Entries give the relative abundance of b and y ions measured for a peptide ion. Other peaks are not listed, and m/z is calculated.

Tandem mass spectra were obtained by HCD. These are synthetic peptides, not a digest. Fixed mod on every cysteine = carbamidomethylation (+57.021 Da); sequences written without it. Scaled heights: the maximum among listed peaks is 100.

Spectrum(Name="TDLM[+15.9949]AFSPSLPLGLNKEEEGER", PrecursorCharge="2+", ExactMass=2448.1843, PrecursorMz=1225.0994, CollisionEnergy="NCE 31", masses=[175.119,330.166,361.183,477.201,490.226,548.238,685.849,834.434,877.950,987.002,1117.062,1160.554,1370.691,1483.775,1667.860,1754.892,1901.960], heights=[23.6,12.0,11.4,16.9,10.2,9.6,10.0,23.6,14.5,16.1,17.9,36.9,100.0,10.0,90.6,37.5,15.0], assignment=["y1","b3","y3","b4","y4","b5","y12²⁺","y15²⁺","y16²⁺","y18²⁺","y20²⁺","y10","y12","y13","y15","y16","y17"])

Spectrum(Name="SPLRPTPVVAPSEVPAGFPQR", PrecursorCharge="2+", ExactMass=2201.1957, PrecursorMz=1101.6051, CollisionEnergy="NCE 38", masses=[175.119,185.092,298.176,400.230,454.277,547.299,604.320,772.410,848.499,871.478,947.567,1018.604,1184.606,1255.643,1331.732,1354.711,1430.800,1550.833,1748.933], heights=[77.0,36.1,30.0,39.3,100.0,15.1,11.8,57.2,16.6,61.4,16.7,40.5,76.7,32.7,61.2,35.7,19.3,53.3,81.1], assignment=["y1","b2","b3","y3","b4","y4","y5","y7","b8","y8","b9","b10","y11","y12","b13","y13","b14","y15","y17"])

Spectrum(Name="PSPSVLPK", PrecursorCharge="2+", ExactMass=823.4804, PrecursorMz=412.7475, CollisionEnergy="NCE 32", masses=[147.113,185.092,244.166,320.705,357.250,364.221,369.177,456.318,468.245,543.350,581.329,640.403,727.435], heights=[30.6,72.1,100.0,48.0,18.7,3.6,3.1,5.0,6.9,21.0,7.6,92.8,35.4], assignment=["y1","b2","y2","y6²⁺","y3","y7²⁺","b4","y4","b5","y5","b6","y6","y7"])

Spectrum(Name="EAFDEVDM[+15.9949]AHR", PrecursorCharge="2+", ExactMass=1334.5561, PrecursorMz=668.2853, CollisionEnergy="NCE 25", masses=[175.119,201.087,312.178,323.142,348.155,372.677,383.215,437.198,463.182,494.711,530.250,568.245,592.225,603.764,645.277,691.293,744.346,806.320,873.388,953.356,988.415,1024.393,1135.484,1161.452,1206.521], heights=[26.0,36.9,20.5,0.7,8.1,2.1,13.3,11.2,11.9,21.3,25.3,100.0,14.5,22.6,73.3,7.3,47.5,6.0,33.3,1.9,46.4,2.7,19.3,6.5,0.8], assignment=["y1","b2","y2","y5²⁺","b3","y6²⁺","y3","y7²⁺","b4","y8²⁺","y4","y9²⁺","b5","y10²⁺","y5","b6","y6","b7","y7","b8","y8","b9","y9","b10","y10"])

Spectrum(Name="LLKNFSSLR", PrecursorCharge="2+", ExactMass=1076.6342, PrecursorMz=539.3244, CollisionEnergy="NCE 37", masses=[175.119,227.175,288.203,355.270,375.235,426.240,462.267,469.313,482.782,609.336,616.382,723.378,790.446,851.473,964.557], heights=[24.3,4.8,8.8,0.6,5.5,22.0,19.7,3.8,4.0,37.5,0.4,100.0,0.3,50.0,6.3], assignment=["y1","b2","y2","b3","y3","y7²⁺","y4","b4","y8²⁺","y5","b5","y6","b7","y7","y8"])